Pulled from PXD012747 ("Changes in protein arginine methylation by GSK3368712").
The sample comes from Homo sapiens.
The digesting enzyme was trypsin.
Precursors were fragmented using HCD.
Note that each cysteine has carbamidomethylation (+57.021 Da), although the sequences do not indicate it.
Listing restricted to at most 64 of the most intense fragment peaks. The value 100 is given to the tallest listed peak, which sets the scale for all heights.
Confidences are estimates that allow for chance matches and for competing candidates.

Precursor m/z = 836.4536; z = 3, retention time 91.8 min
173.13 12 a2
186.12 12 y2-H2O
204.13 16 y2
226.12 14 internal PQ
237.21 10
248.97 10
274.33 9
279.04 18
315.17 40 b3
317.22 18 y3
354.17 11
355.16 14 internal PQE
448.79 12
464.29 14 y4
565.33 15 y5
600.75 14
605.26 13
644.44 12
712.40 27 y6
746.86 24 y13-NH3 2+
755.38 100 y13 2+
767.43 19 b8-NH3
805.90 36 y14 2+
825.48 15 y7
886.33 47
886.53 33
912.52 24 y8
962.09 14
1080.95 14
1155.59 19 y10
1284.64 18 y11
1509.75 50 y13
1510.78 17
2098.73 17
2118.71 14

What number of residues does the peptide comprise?
Residue count: 23.

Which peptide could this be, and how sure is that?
{"VTNVGSLLLTPQENESLFTFLGK": "very strong"}

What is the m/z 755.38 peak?
The peak at m/z 755.38 is the ion y13 2+, which here means the last 13 residues (PQENESLFTFLGK), charge 2+.

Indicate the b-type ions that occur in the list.
b3.

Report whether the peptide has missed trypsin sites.
None.

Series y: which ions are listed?
y2, y3, y4, y5, y6, y7, y8, y10, y11, y13 and y14.